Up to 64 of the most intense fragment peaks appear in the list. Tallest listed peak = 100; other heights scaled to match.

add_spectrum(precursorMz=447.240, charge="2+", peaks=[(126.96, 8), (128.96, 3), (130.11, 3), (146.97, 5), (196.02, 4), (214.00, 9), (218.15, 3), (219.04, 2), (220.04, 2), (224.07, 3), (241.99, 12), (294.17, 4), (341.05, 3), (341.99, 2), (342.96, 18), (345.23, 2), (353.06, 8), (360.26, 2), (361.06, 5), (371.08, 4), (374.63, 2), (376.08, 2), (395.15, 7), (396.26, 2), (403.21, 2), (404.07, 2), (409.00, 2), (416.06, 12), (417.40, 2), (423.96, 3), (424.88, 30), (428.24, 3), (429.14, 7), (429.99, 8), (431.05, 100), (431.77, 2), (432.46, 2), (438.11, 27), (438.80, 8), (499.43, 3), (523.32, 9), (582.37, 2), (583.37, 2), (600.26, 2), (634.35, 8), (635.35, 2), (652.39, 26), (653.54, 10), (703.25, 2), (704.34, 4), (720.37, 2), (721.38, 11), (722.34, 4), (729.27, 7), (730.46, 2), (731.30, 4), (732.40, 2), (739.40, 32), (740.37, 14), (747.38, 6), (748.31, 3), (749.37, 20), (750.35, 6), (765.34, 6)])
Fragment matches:
ion	m/z
y2	294.17
y3	395.15
y4	523.32
y5	652.39
y6	739.40
b2	241.99
b3	371.08
b5	600.26
b6	747.38
y5-H2O	634.35
y6-H2O	721.38
b2-H2O	224.07
b3-H2O	353.06
b6-H2O	729.27
a1	126.96
a2	214.00
precursor-H2O++	438.11
y3 13C	396.26
y5 13C	653.54
b6-H2O 13C	730.46
y6 13C	740.37
b6 13C	748.31
Proposed sequence: (cam)-PSEKTFK (80%)
Observed mass: 892.465 Da

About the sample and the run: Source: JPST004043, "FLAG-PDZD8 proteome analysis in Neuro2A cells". Origin (species): Mus musculus. Experimental condition: strain: Neuro2A; material: anti-FLAG immunoprecipitate from whole cell extract; extract: anti-FLAG affinity purification, SDS-PAGE. Proteolysis: trypsin. Measured on LTQ Orbitrap. The fragment scans are low resolution (about ±0.5 m/z).